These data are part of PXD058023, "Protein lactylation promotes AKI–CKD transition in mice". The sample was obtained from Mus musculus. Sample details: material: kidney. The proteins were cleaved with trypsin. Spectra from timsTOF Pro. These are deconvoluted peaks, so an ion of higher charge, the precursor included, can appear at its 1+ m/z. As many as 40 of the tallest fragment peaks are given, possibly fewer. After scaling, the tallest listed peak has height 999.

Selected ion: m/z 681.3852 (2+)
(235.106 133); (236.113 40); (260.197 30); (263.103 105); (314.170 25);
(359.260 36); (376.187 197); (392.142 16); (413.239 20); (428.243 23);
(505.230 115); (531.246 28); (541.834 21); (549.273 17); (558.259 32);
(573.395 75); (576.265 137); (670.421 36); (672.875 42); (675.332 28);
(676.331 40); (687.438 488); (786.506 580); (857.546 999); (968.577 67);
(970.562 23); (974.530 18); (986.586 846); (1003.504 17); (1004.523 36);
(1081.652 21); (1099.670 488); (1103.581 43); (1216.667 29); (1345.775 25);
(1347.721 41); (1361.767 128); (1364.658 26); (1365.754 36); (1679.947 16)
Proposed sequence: DFLEAVNK[hydroxyisobutyryl]VIK
Confidence: 90%
Modifications: hydroxyisobutyrylation on K8
Calculated mass: 1360.7602 Da
Error: -3.2 ppm
Share of listed intensity explained: 90%
Bond coverage: 8 of 10
From protein: 26S proteasome regulatory subunit 7 (Psmc2, P46471)
Residues: 408-418
Organism: Mus musculus
Observed mass: 1360.756 Da
Residues whose order the peaks leave open: D1-F2, I10-K11
Annotation: 235.11 is a2+, 260.20 is y2+, 263.10 is b2+, 314.17 is int. LEA, 359.26 is y3+, 376.19 is b3+, 413.24 is int. LEAV, 505.23 is b4+, 558.26 is b5-H2O+, 573.40 is y4+, 576.27 is b5+, 672.88 is precursor-NH3++, 675.33 is b6+, 687.44 is y5+, 786.51 is y6+, 857.55 is y7+, 968.58 is y8-H2O+, 986.59 is y8+, 1003.50 is b8+, 1081.65 is y9-H2O+, 1099.67 is y9+, 1361.77 is precursor+